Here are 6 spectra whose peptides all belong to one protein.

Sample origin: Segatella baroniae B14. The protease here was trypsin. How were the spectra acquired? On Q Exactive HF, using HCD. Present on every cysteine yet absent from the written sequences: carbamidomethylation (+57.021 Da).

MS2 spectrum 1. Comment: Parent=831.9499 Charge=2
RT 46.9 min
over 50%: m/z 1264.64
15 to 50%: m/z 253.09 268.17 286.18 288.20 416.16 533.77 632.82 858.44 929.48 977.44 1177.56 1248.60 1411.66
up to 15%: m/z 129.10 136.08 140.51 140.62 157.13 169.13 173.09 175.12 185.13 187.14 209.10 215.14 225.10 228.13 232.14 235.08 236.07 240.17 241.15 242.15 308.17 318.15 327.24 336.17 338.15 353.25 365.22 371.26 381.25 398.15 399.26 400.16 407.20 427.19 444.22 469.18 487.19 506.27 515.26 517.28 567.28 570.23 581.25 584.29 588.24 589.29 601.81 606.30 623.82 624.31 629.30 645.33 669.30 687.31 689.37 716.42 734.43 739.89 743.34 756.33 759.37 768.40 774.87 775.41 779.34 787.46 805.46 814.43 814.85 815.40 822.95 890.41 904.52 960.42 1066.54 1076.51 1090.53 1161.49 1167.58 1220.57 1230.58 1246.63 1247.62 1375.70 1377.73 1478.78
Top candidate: IATIPTHAVNQNDIR (0.99)
Fragment assignments:
m/z 157.13: a2
m/z 173.09: int AT
m/z 175.12: y1
m/z 185.13: b2
m/z 187.14: int TI-28
m/z 209.10: int HA
m/z 215.14: int TI
m/z 268.17: b3-18
m/z 286.18: b3
m/z 288.20: y2
m/z 308.17: int HAV
m/z 318.15: int PTH-18
m/z 336.17: int PTH
m/z 371.26: a4
m/z 381.25: b4-18
m/z 399.26: b4
m/z 407.20: int PTHA
m/z 506.27: int PTHAV
m/z 517.28: y4
m/z 533.77: y9^2
m/z 584.29: y10^2
m/z 623.82: y11-18^2
m/z 624.31: y11-17^2
m/z 632.82: y11^2
m/z 645.33: y5
m/z 689.37: y12^2
m/z 734.43: b7
m/z 739.89: y13^2
m/z 759.37: y6
m/z 775.41: y14^2
m/z 822.95: precursor-18^2
m/z 858.44: y7
m/z 904.52: b9
m/z 929.48: y8
m/z 1066.54: y9
m/z 1167.58: y10
m/z 1246.63: y11-18
m/z 1247.62: y11-17
m/z 1264.64: y11
m/z 1375.70: b13
m/z 1377.73: y12
m/z 1478.78: y13
Looks chimeric with: DHYATVSFNNAPDGR, 2+, precursor 832.38. Ions: y2 232.14, b2 253.09, b3 416.16, y4 444.22, b4 487.19, y5 515.26, b5 588.24, y6 629.30, b6 687.31, y7 743.34, y8 890.41, y9 977.44, y10 1076.51, y11 1177.56, y12 1248.60, y13 1411.66

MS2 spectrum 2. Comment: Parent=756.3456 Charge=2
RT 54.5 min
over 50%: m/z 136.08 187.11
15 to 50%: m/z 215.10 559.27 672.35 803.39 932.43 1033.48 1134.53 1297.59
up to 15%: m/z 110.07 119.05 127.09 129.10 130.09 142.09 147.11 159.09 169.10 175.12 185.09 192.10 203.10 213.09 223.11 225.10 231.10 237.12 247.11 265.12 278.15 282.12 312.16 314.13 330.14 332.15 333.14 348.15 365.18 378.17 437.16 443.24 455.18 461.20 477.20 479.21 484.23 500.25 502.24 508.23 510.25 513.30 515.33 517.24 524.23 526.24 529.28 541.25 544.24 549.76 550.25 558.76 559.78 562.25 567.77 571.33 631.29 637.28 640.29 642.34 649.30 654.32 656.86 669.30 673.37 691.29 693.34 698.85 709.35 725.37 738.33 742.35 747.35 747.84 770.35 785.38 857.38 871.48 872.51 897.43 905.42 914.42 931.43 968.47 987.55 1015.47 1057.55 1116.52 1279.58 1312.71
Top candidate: DVYTTEMLGHSMK (0.99)
Fragment assignments:
m/z 110.07: imm H
m/z 129.10: y1-18
m/z 130.09: y1-17
m/z 136.08: imm Y
m/z 147.11: y1
m/z 185.09: int TT-18
m/z 187.11: a2
m/z 203.10: int TT
m/z 213.09: int TE-18
m/z 215.10: b2
m/z 225.10: int HS
m/z 231.10: int TE
m/z 237.12: int YT-28
m/z 247.11: int YT-18
m/z 265.12: int YT
m/z 278.15: y2
m/z 282.12: int GHS
m/z 314.13: int TTE-18
m/z 332.15: int TTE
m/z 365.18: y3
m/z 378.17: b3
m/z 461.20: b4-18
m/z 479.21: b4
m/z 484.23: y4-18
m/z 502.24: y4
m/z 508.23: y9-18^2
m/z 517.24: y9^2
m/z 541.25: y5-18
m/z 558.76: y10-18^2
m/z 559.27: y5
m/z 562.25: b5-18
m/z 567.77: y10^2
m/z 640.29: y11-18^2
m/z 649.30: y11^2
m/z 672.35: y6
m/z 691.29: b6-18
m/z 785.38: y7-18
m/z 803.39: y7
m/z 914.42: y8-18
m/z 932.43: y8
m/z 1015.47: y9-18
m/z 1033.48: y9
m/z 1116.52: y10-18
m/z 1134.53: y10
m/z 1279.58: y11-18
m/z 1297.59: y11

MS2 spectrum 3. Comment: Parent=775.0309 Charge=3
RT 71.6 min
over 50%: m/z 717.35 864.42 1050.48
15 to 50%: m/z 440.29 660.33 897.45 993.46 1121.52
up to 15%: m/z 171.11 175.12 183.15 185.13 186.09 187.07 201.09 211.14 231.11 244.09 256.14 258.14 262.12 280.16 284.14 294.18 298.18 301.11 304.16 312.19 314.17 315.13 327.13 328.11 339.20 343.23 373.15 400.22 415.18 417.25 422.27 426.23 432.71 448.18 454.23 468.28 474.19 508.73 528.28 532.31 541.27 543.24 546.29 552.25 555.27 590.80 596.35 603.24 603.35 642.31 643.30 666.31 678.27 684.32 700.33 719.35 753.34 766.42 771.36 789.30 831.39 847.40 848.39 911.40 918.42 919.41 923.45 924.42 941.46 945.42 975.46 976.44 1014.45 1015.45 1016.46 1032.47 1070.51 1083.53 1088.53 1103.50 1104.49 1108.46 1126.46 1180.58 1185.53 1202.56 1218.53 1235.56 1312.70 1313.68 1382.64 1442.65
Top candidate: GLSPIQDTEFNAGEFGNEIER (0.99)
Fragment assignments:
m/z 171.11: b2
m/z 175.12: y1
m/z 183.15: int PI-28
m/z 186.09: int NA
m/z 187.07: int GE
m/z 211.14: int PI
m/z 244.09: int QD
m/z 258.14: b3
m/z 262.12: int FN
m/z 280.16: int LSP-18
m/z 298.18: int LSP
m/z 301.11: int GNE
m/z 304.16: y2
m/z 339.20: int PIQ
m/z 400.22: y3-17
m/z 417.25: y3
m/z 426.23: int SPIQ
m/z 432.71: y7^2
m/z 440.29: a5
m/z 454.23: int PIQD
m/z 468.28: b5
m/z 474.19: int QDTE
m/z 528.28: y4-18
m/z 546.29: y4
m/z 555.27: int PIQDT
m/z 596.35: b6
m/z 643.30: y5-17
m/z 660.33: y5
m/z 684.32: int PIQDTE
m/z 717.35: y6
m/z 847.40: y7-17
m/z 864.42: y7
m/z 919.41: y16-18^2
m/z 923.45: b9-18
m/z 941.46: b9
m/z 975.46: y8-18
m/z 976.44: y8-17
m/z 993.46: y8
m/z 1032.47: y9-18
m/z 1050.48: y9
m/z 1070.51: b10-18
m/z 1088.53: b10
m/z 1103.50: y10-18
m/z 1104.49: y10-17
m/z 1121.52: y10
m/z 1235.56: y11
m/z 1382.64: y12
m/z 1442.65: b14-17

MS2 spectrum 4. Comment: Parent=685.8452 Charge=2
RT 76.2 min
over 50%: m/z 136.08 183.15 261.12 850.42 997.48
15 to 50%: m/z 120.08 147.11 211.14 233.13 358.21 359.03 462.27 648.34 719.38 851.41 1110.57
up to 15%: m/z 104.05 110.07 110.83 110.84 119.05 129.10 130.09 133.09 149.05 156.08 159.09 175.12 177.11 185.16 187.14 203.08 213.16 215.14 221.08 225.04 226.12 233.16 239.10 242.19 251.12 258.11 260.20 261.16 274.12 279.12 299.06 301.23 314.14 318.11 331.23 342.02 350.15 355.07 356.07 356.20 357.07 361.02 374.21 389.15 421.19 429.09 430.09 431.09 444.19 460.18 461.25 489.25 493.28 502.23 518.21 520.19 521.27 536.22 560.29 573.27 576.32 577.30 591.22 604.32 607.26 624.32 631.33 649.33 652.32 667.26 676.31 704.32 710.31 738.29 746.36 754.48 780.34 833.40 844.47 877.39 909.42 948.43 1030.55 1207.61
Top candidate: YPIFMAADMAIK (0.99)
Fragment assignments:
m/z 104.05: imm M
m/z 120.08: imm F
m/z 129.10: y1-18
m/z 130.09: y1-17
m/z 136.08: imm Y
m/z 147.11: y1
m/z 183.15: int PI-28
m/z 203.08: int MA
m/z 211.14: int PI
m/z 233.13: a2
m/z 233.16: int IF-28
m/z 242.19: y2-18
m/z 251.12: int FM-28
m/z 258.11: int AAD
m/z 260.20: y2
m/z 261.12: b2
m/z 261.16: int IF
m/z 274.12: int MAA
m/z 279.12: int FM
m/z 318.11: int ADM
m/z 331.23: y3
m/z 350.15: int FMA
m/z 356.20: b3-18
m/z 358.21: int PIF
m/z 374.21: b3
m/z 389.15: int MAAD
m/z 421.19: int FMAA
m/z 462.27: y4
m/z 489.25: int PIFM
m/z 493.28: a4
m/z 521.27: b4
m/z 560.29: int PIFMA
m/z 577.30: y5
m/z 604.32: y11^2
m/z 624.32: a5
m/z 631.33: int PIFMAA
m/z 648.34: y6
m/z 652.32: b5
m/z 719.38: y7
m/z 850.42: y8
m/z 909.42: b8
m/z 997.48: y9
m/z 1110.57: y10
m/z 1207.61: y11

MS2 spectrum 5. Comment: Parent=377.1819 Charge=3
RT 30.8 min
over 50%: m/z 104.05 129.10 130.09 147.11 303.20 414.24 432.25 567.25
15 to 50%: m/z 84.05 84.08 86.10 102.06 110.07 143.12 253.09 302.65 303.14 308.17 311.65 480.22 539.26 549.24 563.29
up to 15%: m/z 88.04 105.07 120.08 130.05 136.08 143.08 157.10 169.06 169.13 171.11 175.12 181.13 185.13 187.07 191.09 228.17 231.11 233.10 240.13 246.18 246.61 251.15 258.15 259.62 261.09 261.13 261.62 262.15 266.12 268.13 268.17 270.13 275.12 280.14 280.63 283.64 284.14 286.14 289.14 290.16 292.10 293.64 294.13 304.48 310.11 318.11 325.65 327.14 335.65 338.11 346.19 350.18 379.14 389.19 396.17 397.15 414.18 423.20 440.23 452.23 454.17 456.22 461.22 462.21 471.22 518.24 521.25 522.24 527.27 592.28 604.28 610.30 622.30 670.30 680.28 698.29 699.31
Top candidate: GIHDGSMEGVK (0.99)
Fragment assignments:
m/z 84.05: imm E-18
m/z 84.08: imm K-17
m/z 86.10: imm L/I
m/z 88.04: imm D
m/z 102.06: imm E
m/z 104.05: imm M
m/z 110.07: imm H
m/z 129.10: y1-18
m/z 130.09: y1-17
m/z 143.12: a2
m/z 147.11: y1
m/z 157.10: int GV
m/z 169.06: int EG-18
m/z 171.11: b2
m/z 187.07: int EG
m/z 228.17: y2-18
m/z 233.10: int ME-28
m/z 246.18: y2
m/z 251.15: int IH
m/z 253.09: int HD
m/z 261.09: int ME
m/z 268.13: int EGV-18
m/z 275.12: b6-18^2
m/z 286.14: int EGV
m/z 290.16: b3-18
m/z 303.20: y3
m/z 308.17: b3
m/z 310.11: int HDG
m/z 318.11: int MEG
m/z 397.15: int HDGS
m/z 414.18: b8^2
m/z 414.24: y4-18
m/z 423.20: b4
m/z 432.25: y4
m/z 462.21: b5-18
m/z 471.22: y9-18^2
m/z 480.22: b5
m/z 539.26: a6
m/z 549.24: b6-18
m/z 563.29: y5
m/z 567.25: b6
m/z 670.30: a7
m/z 680.28: b7-18
m/z 698.29: b7

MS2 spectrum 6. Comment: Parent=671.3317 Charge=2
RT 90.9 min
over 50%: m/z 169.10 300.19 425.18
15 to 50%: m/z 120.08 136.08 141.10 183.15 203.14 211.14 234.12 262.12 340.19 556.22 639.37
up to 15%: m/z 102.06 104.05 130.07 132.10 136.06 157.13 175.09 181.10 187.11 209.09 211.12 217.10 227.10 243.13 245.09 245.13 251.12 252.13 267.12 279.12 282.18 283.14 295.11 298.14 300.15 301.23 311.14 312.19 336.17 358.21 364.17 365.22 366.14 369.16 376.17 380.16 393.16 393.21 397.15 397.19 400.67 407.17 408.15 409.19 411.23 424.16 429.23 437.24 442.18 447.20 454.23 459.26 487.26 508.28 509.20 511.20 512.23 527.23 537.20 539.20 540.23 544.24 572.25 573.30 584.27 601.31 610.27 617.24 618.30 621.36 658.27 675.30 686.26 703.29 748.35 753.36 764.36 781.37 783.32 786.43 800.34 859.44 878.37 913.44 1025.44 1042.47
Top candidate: NFYMFPIEPAI (0.99)
Fragment assignments:
m/z 102.06: imm E
m/z 104.05: imm M
m/z 120.08: imm F
m/z 132.10: y1
m/z 136.08: imm Y
m/z 141.10: int PA-28
m/z 169.10: int PA
m/z 183.15: int PI-28
m/z 203.14: y2
m/z 209.09: int EP-18
m/z 211.14: int PI
m/z 227.10: int EP
m/z 234.12: a2
m/z 243.13: int IE
m/z 245.09: b2-17
m/z 245.13: int FP
m/z 251.12: int MF-28
m/z 262.12: b2
m/z 267.12: int YM-28
m/z 279.12: int MF
m/z 282.18: y3-18
m/z 283.14: int FY-28
m/z 295.11: int YM
m/z 298.14: int EPA
m/z 300.19: y3
m/z 311.14: int FY
m/z 340.19: int PIE
m/z 358.21: int FPI
m/z 376.17: int MFP
m/z 397.19: a3
m/z 407.17: b3-18
m/z 408.15: b3-17
m/z 411.23: y4-18
m/z 425.18: b3
m/z 429.23: y4
m/z 442.18: int FYM
m/z 487.26: int FPIE
m/z 508.28: int PIEPA
m/z 539.20: b4-17
m/z 556.22: b4
m/z 621.36: y6-18
m/z 639.37: y6
m/z 675.30: a5
m/z 686.26: b5-17
m/z 703.29: b5
m/z 783.32: b6-17
m/z 786.43: y7
m/z 800.34: b6
m/z 913.44: b7
m/z 1025.44: b8-17
m/z 1042.47: b8

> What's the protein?
Gylcosyl hydrolase 115 C-terminal domain-containing protein (PBR_1604, D8DVJ8).

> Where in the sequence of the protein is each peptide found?
GIHDGSMEGVK (304-314), GLSPIQDTEFNAGEFGNEIER (524-544), YPIFMAADMAIK (577-588), DVYTTEMLGHSMK (702-714), IATIPTHAVNQNDIR (740-754), NFYMFPIEPAI (825-835).

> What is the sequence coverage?
83/835 residues (10%).